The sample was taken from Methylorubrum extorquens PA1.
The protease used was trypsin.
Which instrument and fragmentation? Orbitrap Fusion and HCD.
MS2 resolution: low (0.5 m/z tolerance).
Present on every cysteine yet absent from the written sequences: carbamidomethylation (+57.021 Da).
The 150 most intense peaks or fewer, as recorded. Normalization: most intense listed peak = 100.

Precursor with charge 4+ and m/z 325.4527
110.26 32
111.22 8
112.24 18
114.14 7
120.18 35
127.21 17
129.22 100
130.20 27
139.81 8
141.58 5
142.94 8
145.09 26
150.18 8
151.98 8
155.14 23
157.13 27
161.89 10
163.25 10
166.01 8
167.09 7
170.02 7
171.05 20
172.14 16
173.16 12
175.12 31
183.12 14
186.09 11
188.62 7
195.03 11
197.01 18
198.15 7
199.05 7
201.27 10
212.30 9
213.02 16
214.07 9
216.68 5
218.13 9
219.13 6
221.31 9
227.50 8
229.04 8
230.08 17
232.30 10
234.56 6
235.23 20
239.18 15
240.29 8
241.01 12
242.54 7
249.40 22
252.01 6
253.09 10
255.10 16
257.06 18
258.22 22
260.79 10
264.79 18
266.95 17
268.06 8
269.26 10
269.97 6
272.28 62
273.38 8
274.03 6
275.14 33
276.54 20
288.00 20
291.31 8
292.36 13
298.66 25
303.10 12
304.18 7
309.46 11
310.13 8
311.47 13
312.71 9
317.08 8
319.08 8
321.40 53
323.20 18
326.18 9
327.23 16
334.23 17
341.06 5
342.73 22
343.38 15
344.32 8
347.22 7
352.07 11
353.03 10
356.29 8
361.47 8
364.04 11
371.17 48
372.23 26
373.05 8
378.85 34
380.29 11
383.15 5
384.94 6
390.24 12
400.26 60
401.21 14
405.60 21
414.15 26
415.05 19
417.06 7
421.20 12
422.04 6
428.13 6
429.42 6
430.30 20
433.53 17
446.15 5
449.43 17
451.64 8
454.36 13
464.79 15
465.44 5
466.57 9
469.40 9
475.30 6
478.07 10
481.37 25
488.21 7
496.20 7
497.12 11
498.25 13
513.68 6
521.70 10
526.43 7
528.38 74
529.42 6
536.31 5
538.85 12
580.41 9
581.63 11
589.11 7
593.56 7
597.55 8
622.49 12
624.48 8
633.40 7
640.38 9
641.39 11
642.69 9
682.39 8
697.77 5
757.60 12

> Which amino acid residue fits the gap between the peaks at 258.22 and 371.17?
That is a gap of 112.95, so it matches leucine or isoleucine (L/I) (residue mass 113.08).

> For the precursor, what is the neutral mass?
The value is 1297.782 Da, the product of (m/z − 1.00728) and 4.

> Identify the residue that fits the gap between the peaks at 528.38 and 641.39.
Spacing 113.01 -> leucine or isoleucine (L/I), residue mass 113.08.

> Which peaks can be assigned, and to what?
  129.22 a1
  157.13 y1-H2O
  175.12 y1
  258.22 b2
  272.28 y2 or b5++
  371.17 b3
  378.85 y6++
  400.26 y3
  401.21 y3 iso1
  464.79 y8++
  528.38 y4
  529.42 y4 iso1
  641.39 y5

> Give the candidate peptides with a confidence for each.
RTITADIKKPR (very strong)

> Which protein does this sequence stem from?
Translation initiation factor IF-2 (infB, A0A2N9AQR3), residues 271 to 281.

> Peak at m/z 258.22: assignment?
The signal at m/z 258.22 is annotated b2: the first 2 residues (RT), charge 1+.

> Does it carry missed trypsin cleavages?
Yes; the enzyme missed 2, after R1 and K8.

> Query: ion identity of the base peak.
Peak m/z 129.22 -> a1: the first residue (R), charge 1+, minus CO.